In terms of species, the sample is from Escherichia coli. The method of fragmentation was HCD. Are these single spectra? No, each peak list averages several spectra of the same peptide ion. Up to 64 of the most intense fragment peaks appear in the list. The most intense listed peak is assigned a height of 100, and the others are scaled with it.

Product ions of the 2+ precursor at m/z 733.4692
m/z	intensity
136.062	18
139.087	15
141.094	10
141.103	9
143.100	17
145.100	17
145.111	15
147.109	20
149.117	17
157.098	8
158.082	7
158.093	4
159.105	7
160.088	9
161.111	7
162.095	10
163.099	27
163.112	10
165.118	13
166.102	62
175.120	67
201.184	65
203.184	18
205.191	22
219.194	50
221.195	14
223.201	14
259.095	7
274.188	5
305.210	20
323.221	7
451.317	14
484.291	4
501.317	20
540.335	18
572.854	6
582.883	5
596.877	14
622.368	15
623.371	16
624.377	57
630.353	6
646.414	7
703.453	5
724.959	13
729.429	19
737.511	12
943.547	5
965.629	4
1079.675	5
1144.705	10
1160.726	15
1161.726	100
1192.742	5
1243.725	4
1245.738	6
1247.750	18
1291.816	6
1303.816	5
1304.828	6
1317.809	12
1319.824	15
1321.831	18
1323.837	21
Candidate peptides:
1) [iTRAQ8plex]-K[iTRAQ8plex]VENIVR [very high, 99%]
Elemental formula: C51[13C]14H116N18[15N]2O17
Protein's organism: Escherichia coli
Order not fixed by the main ion series: none
Labelled peaks: y1-NH3 at 158.093, y1 at 175.120, y2 at 274.188, cleaved tag at 305.210, y4-NH3 at 484.291, y4 at 501.317, b4²⁺ at 540.335, b5²⁺ at 596.877, y5 at 630.353, b6²⁺ at 646.414, prec-NH3²⁺ at 724.959, y6 at 729.429, b1 at 737.511, b3 at 965.629, b4 at 1079.675, b5 at 1192.742, b6 at 1291.816